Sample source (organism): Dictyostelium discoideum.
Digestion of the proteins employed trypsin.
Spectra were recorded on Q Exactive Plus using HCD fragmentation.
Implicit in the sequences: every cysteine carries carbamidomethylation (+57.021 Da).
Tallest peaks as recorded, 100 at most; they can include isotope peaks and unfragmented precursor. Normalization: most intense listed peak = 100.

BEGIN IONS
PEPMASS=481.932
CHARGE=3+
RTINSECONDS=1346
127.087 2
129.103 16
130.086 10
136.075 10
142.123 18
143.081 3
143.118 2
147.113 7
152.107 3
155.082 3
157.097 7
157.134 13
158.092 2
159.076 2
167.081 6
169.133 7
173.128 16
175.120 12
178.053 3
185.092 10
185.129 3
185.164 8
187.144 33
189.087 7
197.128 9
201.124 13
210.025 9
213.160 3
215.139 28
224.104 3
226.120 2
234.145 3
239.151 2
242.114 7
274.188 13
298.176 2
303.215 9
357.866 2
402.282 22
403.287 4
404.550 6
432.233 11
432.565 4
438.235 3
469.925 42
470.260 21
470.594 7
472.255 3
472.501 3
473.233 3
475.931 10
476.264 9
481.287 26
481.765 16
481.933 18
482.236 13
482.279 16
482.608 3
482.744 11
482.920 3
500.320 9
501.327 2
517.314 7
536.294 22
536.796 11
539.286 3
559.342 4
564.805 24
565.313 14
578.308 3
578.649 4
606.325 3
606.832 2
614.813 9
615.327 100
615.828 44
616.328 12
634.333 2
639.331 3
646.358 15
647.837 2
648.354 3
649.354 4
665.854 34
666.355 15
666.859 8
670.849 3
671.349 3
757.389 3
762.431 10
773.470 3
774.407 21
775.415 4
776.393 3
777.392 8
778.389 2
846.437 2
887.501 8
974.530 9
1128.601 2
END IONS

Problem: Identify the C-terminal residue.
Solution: Lysine, written K.

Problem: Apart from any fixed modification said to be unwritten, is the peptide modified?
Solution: None.

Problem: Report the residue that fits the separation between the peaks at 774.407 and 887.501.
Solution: Delta = 113.094; match: leucine or isoleucine (L/I) (residue mass 113.084).

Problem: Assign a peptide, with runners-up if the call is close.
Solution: ITTGPSLQEDVRK (99%)

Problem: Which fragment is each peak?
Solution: int. GP-CO at 127.087 | y1-H2O at 129.103 | y1-NH3 at 130.086 | y1 at 147.113 | int. GP at 155.082 | int. PS-CO at 157.097 | int. TG at 159.076 | int. PS-H2O at 167.081 | int. SL-CO at 173.128 | int. PS at 185.092 | a2 at 187.144 | b2-H2O at 197.128 | int. SL at 201.124 | b2 at 215.139 | int. GPS-H2O at 224.104 | int. GPS at 242.114 | b3-H2O at 298.176 | y2 at 303.215 | y3 at 402.282 | y3 M+1 at 403.287 | p-H2O^3 at 475.931 | p-H2O^3 M+1 at 476.264 | p^3 at 481.933 | y4 at 517.314 | y9^2 at 536.294 | y9^2 M+1 at 536.796 | b6-H2O at 539.286 | y10^2 at 564.805 | y11-H2O^2 at 606.325 | y11-H2O^2 M+1 at 606.832 | y11^2 at 615.327 | y11^2 M+1 at 615.828 | y11^2 M+2 at 616.328 | y5 at 646.358 | y12^2 at 665.854 | y12^2 M+1 at 666.355 | y12^2 M+2 at 666.859 | y6-NH3 at 757.389 | y6 at 774.407 | y6 M+1 at 775.415 | y7 at 887.501 | y8 at 974.530 | y10 at 1128.601

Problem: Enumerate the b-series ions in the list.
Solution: b2.

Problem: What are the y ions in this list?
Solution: y1, y2, y3, y4, y5, y6, y7, y8, y9, y10, y11 and y12.

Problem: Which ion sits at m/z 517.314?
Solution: For m/z 517.314, the assignment is y4: the last 4 residues (DVRK), charge 1+.

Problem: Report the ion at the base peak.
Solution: m/z 615.327 is assigned as y11^2, that is, the last 11 residues (TGPSLQEDVRK), charge 2+.